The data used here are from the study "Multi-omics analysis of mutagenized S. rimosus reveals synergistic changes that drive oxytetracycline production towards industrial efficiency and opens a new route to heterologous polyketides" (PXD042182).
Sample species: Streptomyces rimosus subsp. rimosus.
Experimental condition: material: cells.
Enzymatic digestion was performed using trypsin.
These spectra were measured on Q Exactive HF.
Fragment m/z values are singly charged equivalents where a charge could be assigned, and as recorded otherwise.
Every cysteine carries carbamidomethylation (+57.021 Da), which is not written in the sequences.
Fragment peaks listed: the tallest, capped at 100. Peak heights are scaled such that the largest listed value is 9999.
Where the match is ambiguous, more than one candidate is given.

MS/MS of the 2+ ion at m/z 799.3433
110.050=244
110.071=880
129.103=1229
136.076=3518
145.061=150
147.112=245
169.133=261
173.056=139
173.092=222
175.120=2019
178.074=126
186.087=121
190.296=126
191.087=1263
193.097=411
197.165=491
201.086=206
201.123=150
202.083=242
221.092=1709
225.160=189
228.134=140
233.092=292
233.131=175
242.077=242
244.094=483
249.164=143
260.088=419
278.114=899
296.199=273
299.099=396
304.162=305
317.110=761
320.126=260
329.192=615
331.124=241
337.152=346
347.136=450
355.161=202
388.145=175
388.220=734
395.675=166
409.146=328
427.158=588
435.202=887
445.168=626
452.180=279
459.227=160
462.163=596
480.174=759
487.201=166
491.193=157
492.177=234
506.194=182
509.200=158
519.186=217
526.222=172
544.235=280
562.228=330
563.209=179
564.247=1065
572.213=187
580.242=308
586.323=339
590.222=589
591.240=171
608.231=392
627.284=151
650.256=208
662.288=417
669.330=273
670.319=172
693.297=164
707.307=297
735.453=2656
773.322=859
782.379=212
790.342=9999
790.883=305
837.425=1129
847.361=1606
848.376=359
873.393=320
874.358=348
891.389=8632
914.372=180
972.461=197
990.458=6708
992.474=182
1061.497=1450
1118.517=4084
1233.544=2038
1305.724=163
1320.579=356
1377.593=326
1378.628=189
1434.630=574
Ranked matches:
1. YGGSDGAVTPEEMER, confident
Mass error: -0.3 ppm
Intensity explained: 70%
Bonds covered: 13 of 14
Source protein: Octanoyltransferase LipM (lipM, A0ABY3YV98)
Location: 322-336
Organism: Streptomyces rimosus
Measured neutral mass: 1596.672 Da
Residues the ladder does not order: P10-E11
Matched peaks: 175.120 = y1+; 304.162 = y2+; 435.202 = y3+; 564.247 = y4+; 790.342 = y6+; 891.389 = y7+; 990.458 = y8+; 1061.497 = y9+; 1118.517 = y10+; 1233.544 = y11+; 1320.579 = y12+; 1377.593 = y13+; 1434.630 = y14+; 221.092 = b2+; 278.114 = b3+; 480.174 = b5+; 608.231 = b7+; 707.307 = b8+; 773.322 = y6-NH3+; 874.358 = y7-NH3+; 347.136 = b4-H2O+; 462.163 = b5-H2O+; 519.186 = b6-H2O+; 590.222 = b7-H2O+; 193.097 = a2+; 452.180 = a5+; 580.242 = a7+; 145.061 = internal GS; 173.056 = internal DG; 201.123 = internal VT; 202.083 = internal GGS; 228.134 = internal GAV; 242.077 = internal GSD-H2O; 244.094 = internal DGA; 260.088 = internal GSD; 317.110 = internal GGSD; 331.124 = internal SDGA; 136.076 = imm. Y